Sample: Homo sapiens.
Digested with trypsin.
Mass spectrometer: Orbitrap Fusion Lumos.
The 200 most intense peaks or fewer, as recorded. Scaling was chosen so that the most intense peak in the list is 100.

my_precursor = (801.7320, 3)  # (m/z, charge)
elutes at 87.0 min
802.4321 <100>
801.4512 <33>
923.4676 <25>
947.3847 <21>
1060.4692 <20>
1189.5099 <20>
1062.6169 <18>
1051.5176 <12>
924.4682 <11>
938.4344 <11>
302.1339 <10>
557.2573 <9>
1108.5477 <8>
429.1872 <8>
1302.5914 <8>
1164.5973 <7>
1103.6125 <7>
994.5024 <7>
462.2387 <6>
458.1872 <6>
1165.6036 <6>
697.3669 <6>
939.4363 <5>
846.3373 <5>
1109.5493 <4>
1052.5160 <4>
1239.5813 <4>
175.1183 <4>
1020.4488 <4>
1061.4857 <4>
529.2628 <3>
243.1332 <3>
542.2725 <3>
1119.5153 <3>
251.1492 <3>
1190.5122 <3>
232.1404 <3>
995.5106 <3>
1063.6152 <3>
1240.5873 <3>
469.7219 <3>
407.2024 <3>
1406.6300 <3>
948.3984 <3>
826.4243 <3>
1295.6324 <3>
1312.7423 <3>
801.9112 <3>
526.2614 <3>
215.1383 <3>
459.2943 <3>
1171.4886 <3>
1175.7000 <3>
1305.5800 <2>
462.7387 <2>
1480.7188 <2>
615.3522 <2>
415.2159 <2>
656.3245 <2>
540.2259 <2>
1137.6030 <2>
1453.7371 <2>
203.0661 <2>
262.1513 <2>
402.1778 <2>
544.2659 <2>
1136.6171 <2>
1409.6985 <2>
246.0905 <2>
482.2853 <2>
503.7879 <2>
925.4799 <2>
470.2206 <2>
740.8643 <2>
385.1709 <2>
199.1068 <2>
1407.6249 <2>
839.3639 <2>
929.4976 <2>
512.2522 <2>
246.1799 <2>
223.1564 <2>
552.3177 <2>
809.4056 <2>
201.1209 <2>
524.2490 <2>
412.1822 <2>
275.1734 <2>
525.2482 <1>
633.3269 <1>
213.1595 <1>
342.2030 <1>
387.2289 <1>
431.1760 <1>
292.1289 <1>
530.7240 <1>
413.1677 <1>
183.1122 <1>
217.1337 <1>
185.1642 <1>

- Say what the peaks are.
  175.1183  y1 +R
232.1404  y2 +G
482.2853  y4 +HL
697.3669  y6 +SQ
826.4243  y7 +E
923.4676  y8 +P
462.2387  y8++
994.5024  y9 +A
1108.5477  y10 +N
1239.5813  y11 +M
809.4056  b6
938.4344  b7 +E
469.7219  b7++
1051.5176  b8 +L
526.2614  b8++
1164.5973  b9 +L
1295.6324  b10 +M
1409.6985  b11 +N
1480.7188  b12 +A
740.8643  b12++
201.1209  b3-H2O++
385.1709  int APES
412.1822  int NAPE
462.7387  y8++ 13C
470.2206  b7++ 13C
924.4682  y8 13C
925.4799  y8 13C2
939.4363  b7 13C
995.5106  y9 13C
1052.5160  b8 13C
1109.5493  y10 13C
1165.6036  b9 13C
1240.5873  y11 13C

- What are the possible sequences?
  * VYRDFQELLMNAPESQHLGR (prob. 0.99)

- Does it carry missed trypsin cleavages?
  1, located after R3.

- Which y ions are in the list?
  y1, y2, y4, y6, y7, y8, y9, y10 and y11.